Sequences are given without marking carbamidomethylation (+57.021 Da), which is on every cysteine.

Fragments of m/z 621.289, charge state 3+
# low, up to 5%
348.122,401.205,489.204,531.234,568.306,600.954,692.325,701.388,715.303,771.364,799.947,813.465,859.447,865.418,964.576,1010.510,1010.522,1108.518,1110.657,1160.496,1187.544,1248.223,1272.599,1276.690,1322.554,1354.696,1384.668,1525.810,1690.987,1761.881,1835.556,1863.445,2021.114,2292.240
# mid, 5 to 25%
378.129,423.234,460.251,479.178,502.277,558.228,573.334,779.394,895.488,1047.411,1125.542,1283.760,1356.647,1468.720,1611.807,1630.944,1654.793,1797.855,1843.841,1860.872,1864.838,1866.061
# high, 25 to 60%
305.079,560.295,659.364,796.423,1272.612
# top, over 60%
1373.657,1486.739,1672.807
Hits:
* [+42.0106]-M[+15.9949]DALTFDDVHVHFTR (99%)
Modified residues: acetylation on the N-terminus and oxidation on M1 | Elemental formula: C82H120N22O26S | Monoisotopic mass: 1860.8465 Da | Matched intensity: 71% | Cleavages seen: 12 of 14 | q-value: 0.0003
Fragment ions: 305.079 b2, 348.122 a3, 378.129 int. FDD, 401.205 int. DALT, 423.234 y3, 479.178 int. TFDD, 489.204 b4, 560.295 y4, 659.364 y5, 779.394 y13++, 796.423 y6, 895.488 y7, 1010.522 y8, 1108.518 y9-NH3, 1125.542 y9, 1272.612 y10, 1356.647 y11-NH3, 1373.657 y11, 1468.720 y12-H2O, 1486.739 y12, 1654.793 y14-H2O, 1672.807 y14

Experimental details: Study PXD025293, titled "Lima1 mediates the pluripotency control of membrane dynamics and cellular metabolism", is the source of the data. Sample: Mus musculus. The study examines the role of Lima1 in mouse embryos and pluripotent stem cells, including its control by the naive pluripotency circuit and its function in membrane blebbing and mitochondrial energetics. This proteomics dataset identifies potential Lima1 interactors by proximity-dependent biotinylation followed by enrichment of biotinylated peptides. Sample conditions: treatment: proximity-dependent biotinylation of Lima1 interactors; extract: anti-biotin antibody enrichment of biotinylated peptides. Proteins were digested with trypsin. Mass spectrometer: timsTOF Pro. The software merged each recognised isotope cluster into one peak at charge 1.